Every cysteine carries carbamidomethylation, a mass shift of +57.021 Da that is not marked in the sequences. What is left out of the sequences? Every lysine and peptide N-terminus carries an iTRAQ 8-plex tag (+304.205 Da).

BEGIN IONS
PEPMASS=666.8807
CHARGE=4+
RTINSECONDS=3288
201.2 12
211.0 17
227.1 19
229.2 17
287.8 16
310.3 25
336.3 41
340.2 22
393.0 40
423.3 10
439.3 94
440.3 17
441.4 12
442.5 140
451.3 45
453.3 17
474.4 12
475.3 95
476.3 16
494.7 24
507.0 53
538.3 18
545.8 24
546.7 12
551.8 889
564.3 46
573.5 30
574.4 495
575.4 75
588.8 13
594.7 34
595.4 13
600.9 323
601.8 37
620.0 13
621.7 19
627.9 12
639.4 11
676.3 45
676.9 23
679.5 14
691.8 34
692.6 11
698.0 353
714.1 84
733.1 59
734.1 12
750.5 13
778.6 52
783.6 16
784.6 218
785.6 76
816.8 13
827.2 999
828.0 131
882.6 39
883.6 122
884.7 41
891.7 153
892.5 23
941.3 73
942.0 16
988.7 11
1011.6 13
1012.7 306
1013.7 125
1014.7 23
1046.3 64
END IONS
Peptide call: GIVPIVEPEILPDGDHDLK 99%
Elemental formula: C107[13C]14H198N28[15N]2O36 | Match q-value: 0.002 | Precursor neutral mass: 2663.494 Da | Residues whose order the peaks leave open: G1-I2, P4-I5, P12-D13, G14-H16
Peak labels: 340.2 is y3 2+, 442.5 is b6 2+, 451.3 is y1, 475.3 is b2, 476.3 is b2 M+1, 494.7 is y6 2+, 551.8 is y12 3+, 564.3 is y2, 574.4 is b3, 575.4 is b3 M+1, 600.9 is y8 2+, 698.0 is y16 3+, 714.1 is y10 2+, 733.1 is b11 2+, 778.6 is y11 2+, 784.6 is b5, 785.6 is b5 M+1, 827.2 is y12 2+, 882.6 is y13-H2O 2+, 883.6 is b6, 884.7 is b6 M+1, 891.7 is y13 2+, 941.3 is y14 2+, 1012.7 is b7, 1013.7 is b7 M+1, 1046.3 is y16 2+

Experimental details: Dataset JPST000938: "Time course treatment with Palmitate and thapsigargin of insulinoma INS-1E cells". Sampled organism(s): Rattus rattus. Conditions of this sample: material: INS-1E insulinoma cells; strain: INS-1E. Proteins were subjected to digestion with trypsin. Instrument = LTQ Orbitrap Velos; fragmentation = CID. The fragment scans are low resolution (about ±0.5 m/z).